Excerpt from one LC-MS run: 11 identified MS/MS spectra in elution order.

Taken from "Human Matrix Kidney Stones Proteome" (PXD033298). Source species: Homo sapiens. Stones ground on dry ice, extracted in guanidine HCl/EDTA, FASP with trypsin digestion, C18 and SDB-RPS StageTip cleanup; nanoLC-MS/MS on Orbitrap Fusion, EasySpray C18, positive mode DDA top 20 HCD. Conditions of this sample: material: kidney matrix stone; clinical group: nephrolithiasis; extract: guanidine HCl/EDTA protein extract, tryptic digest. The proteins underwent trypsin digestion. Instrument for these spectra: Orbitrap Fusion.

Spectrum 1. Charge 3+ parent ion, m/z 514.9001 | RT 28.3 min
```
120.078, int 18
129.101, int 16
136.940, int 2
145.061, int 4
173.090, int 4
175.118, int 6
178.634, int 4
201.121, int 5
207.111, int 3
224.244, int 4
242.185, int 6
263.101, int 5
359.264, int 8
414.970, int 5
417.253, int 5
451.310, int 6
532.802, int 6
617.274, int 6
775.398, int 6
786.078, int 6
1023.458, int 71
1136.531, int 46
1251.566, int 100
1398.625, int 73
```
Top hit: GSFDISC[+58.0055]DKDNKR 90%
What each peak is: 120.078 (imm. F); 145.061 (b2); 175.118 (y1); 201.121 (int(IS)); 263.101 (int(FD)); 417.253 (y3); 617.274 (y10-H2O++); 775.398 (y6); 1023.458 (y8); 1136.531 (y9); 1251.566 (y10); 1398.625 (y11)

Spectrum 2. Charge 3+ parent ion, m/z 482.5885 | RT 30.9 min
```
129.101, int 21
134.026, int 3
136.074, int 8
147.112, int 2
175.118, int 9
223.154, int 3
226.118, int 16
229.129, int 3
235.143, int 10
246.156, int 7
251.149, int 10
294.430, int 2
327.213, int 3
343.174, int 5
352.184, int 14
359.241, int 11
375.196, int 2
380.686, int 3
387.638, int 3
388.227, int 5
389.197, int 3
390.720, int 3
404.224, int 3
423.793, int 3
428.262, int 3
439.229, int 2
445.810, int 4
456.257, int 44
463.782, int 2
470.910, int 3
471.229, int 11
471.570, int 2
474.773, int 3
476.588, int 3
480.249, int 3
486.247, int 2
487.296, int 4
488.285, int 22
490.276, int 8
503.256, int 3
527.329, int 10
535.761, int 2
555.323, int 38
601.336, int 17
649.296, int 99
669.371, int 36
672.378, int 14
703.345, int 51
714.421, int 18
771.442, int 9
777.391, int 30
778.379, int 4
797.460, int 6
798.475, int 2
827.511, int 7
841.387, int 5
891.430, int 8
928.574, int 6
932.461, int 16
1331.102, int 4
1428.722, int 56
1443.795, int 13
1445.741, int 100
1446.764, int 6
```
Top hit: RGLEVNKC[+58.0055]EIAR 90%
What each peak is: 175.118 (y1); 229.129 (y2-NH3); 246.156 (y2); 327.213 (b3); 359.241 (y3); 380.686 (y6-NH3++); 389.197 (y6++); 390.720 (b7-NH3++); 428.262 (a4); 439.229 (b4-NH3); 456.257 (b4); 471.229 (b8-NH3++); 476.588 (precursor-H2O+++); 488.285 (y4); 527.329 (a5); 555.323 (b5); 649.296 (y5); 669.371 (b6); 777.391 (y6); 797.460 (b7); 891.430 (y7); 1445.741 (precursor)

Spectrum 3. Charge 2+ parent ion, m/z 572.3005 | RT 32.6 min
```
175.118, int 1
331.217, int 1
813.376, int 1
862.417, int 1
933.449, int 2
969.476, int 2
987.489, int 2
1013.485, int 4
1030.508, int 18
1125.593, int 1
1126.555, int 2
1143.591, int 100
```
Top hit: IPAC[+58.0055]IAGERR 90%
What each peak is: 175.118 (y1); 331.217 (y2); 813.376 (b8); 862.417 (y7); 933.449 (y8); 969.476 (b9); 1013.485 (y9-NH3); 1030.508 (y9); 1143.591 (precursor)

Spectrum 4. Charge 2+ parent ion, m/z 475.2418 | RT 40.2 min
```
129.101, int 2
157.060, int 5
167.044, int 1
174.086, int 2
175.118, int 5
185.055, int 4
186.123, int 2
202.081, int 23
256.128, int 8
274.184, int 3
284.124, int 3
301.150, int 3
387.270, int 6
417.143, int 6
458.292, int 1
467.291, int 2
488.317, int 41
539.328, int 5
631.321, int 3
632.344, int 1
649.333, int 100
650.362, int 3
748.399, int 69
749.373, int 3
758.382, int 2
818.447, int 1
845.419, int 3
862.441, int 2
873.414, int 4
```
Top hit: SNVC[+58.0055]TLVR 90%
What each peak is: 174.086 (a2); 175.118 (y1); 185.055 (b2-NH3); 202.081 (b2); 274.184 (y2); 284.124 (b3-NH3); 301.150 (b3); 387.270 (y3); 488.317 (y4); 631.321 (y5-H2O); 649.333 (y5); 748.399 (y6); 845.419 (y7-NH3); 862.441 (y7)

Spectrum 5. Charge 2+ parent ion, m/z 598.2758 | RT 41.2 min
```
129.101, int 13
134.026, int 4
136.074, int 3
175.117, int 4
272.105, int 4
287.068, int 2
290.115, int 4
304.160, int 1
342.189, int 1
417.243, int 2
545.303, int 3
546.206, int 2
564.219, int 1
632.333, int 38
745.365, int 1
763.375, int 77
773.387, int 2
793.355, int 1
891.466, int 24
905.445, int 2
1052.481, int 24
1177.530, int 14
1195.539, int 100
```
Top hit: [+42.0106]-TC[+58.0055]KMSQLER 90%
What each peak is: 175.117 (y1); 287.068 (b2-H2O); 290.115 (int(C[+58.0055]K)); 304.160 (y2); 417.243 (y3); 545.303 (y4); 546.206 (b4-H2O); 632.333 (y5); 745.365 (y6-H2O); 763.375 (y6); 891.466 (y7); 1052.481 (y8); 1195.539 (precursor)

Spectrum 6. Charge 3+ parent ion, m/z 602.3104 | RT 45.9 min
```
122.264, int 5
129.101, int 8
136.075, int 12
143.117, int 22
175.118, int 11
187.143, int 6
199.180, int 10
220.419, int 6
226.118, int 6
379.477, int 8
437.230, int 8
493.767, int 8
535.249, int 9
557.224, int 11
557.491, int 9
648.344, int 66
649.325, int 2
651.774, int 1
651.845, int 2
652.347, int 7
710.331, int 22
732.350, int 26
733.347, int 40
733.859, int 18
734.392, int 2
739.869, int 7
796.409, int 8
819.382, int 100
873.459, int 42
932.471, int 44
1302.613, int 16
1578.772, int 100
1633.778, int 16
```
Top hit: IRNYTPQLSEAEVER 90%
Formula: C77H125N23O27
Theoretical neutral mass: 1803.9115 Da
Precursor error: -1.2 ppm
Order not fixed by the main ion series: I1-T5, P6-Q7, E10-E14
What each peak is: 136.075 (imm. Y); 175.118 (y1); 226.118 (int(PQ)); 437.230 (b7++); 493.767 (b8++); 648.344 (b5); 732.350 (y6); 819.382 (y7); 873.459 (b7); 932.471 (y8)

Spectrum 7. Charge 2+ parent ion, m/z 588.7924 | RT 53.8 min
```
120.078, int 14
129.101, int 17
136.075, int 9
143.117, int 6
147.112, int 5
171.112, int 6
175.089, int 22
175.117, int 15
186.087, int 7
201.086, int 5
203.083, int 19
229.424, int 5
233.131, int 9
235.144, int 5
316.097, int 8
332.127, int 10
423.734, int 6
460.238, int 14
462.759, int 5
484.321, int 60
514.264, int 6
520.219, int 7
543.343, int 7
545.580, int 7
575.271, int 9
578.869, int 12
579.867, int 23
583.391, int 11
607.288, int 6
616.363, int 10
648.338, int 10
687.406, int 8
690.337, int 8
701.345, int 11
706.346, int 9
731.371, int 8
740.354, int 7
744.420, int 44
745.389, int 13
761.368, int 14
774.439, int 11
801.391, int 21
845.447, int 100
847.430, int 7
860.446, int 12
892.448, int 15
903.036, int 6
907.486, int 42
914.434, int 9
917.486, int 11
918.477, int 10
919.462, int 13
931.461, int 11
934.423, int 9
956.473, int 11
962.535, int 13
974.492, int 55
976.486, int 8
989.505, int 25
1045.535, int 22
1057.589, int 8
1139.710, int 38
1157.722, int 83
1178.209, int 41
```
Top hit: MAETC[+58.0055]VPVLR 90%
What each peak is: 175.089 (a2); 175.117 (y1); 203.083 (b2); 332.127 (b3); 484.321 (y4); 514.264 (y9-H2O++); 583.391 (y5); 845.447 (y7); 956.473 (y8-H2O); 974.492 (y8); 1045.535 (y9)

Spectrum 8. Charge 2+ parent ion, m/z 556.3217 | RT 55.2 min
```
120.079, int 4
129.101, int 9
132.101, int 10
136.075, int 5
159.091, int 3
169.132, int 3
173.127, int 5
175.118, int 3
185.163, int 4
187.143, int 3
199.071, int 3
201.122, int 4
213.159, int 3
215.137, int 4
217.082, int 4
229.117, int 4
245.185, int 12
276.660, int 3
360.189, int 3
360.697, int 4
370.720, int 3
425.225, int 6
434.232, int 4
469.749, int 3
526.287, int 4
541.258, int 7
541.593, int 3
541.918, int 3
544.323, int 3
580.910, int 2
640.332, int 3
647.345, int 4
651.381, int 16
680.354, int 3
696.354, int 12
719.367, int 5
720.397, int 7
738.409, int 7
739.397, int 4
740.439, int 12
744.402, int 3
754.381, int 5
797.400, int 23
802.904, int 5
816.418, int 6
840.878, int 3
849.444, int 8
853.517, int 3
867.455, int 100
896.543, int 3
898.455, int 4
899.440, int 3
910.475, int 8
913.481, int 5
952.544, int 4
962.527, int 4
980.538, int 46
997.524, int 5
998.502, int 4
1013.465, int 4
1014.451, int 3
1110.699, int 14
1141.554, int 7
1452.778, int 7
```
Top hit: [Gln->pyro-Glu]-QSSILNQLLL 90%
Formula: C50H86N12O16
Theoretical neutral mass: 1110.6285 Da
Precursor error: +0.3 ppm
Order not fixed by the main ion series: Q1-S2, S3-L8
What each peak is: 132.101 (y1); 199.071 (b2); 245.185 (y2); 849.444 (b8-H2O); 867.455 (b8); 896.543 (y8-NH3); 952.544 (a9); 962.527 (b9-H2O); 980.538 (b9)

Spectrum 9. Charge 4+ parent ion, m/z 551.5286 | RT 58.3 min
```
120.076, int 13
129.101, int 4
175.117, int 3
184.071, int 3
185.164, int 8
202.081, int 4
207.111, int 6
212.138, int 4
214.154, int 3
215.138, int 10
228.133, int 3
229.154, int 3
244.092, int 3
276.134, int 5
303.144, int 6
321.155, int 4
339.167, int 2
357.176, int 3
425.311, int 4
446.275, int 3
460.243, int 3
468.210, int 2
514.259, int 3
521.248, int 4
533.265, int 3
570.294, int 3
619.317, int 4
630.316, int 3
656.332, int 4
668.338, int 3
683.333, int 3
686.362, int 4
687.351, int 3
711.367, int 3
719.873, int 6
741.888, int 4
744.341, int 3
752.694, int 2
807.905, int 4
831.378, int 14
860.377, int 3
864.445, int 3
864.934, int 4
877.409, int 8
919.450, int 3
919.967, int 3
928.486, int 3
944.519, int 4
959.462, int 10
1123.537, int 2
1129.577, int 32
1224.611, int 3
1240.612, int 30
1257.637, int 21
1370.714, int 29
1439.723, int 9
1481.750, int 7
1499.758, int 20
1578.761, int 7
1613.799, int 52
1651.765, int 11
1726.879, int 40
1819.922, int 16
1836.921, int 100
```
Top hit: GGSFQLNELQGLKSC[+58.0055]HTGLR 90%
What each peak is: 175.117 (y1); 184.071 (b3-H2O); 202.081 (b3); 228.133 (int(LN)); 244.092 (int(NE)); 276.134 (int(FQ)); 339.167 (int(LNE-H2O)); 357.176 (int(LNE)); 446.275 (y4); 744.341 (y6); 831.378 (y7); 919.450 (y16-NH3++); 959.462 (y8); 1129.577 (y10); 1240.612 (y11-NH3); 1257.637 (y11); 1370.714 (y12); 1481.750 (y13-H2O); 1499.758 (y13); 1613.799 (y14); 1726.879 (y15); 1836.921 (y16-H2O)

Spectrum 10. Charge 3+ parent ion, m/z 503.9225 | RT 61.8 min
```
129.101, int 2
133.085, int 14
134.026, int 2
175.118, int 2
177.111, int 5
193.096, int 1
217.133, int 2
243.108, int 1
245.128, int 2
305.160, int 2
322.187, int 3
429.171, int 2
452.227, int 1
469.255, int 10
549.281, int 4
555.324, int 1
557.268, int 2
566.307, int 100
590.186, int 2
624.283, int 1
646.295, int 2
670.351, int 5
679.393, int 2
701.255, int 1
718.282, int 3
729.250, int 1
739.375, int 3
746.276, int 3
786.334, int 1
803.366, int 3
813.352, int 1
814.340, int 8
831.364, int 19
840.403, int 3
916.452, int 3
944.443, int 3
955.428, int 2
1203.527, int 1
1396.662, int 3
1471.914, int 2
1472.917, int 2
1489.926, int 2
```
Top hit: IKNQADC[+58.0055]IPFFR 90%
What each peak is: 175.118 (y1); 217.133 (int(PF-CO)); 243.108 (int(NQ)); 245.128 (int(PF)); 305.160 (y2-NH3); 322.187 (y2); 429.171 (int(NQAD)); 452.227 (y3-NH3); 469.255 (y3); 549.281 (y4-NH3); 555.324 (b5); 566.307 (y4); 670.351 (b6); 679.393 (y5); 803.366 (a7); 813.352 (b7-H2O); 814.340 (b7-NH3); 831.364 (b7); 840.403 (y6); 916.452 (a8); 944.443 (b8); 955.428 (y7); 1396.662 (y11)

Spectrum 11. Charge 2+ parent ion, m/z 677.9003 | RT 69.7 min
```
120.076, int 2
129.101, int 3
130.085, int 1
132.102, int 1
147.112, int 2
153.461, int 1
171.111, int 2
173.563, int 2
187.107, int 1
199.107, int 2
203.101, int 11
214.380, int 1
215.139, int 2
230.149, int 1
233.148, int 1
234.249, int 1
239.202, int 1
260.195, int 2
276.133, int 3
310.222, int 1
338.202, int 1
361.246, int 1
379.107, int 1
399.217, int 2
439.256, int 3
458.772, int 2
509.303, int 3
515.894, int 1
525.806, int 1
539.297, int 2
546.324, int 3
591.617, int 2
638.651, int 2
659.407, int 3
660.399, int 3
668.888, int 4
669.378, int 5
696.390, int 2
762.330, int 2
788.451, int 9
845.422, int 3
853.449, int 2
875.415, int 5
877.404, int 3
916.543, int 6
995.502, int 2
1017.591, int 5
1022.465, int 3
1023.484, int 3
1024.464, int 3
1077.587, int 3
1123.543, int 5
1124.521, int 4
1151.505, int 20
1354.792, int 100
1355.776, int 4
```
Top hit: [Gln->pyro-Glu]-QLLTKELANTIK 99%
Formula: C61H107N15O19
Theoretical neutral mass: 1353.7868 Da
Precursor error: -0.5 ppm
Order not fixed by the main ion series: Q1-L3, A8-N9
What each peak is: 129.101 (y1-H2O); 130.085 (y1-NH3); 147.112 (y1); 260.195 (y2); 338.202 (b3); 361.246 (y3); 439.256 (b4); 458.772 (y8++); 509.303 (y9++); 539.297 (b10-H2O++); 546.324 (y5); 659.407 (y6); 668.888 (precursor-H2O++); 669.378 (precursor-NH3++); 696.390 (b6); 788.451 (y7); 916.543 (y8); 1017.591 (y9); 1077.587 (b10-H2O); 1354.792 (precursor)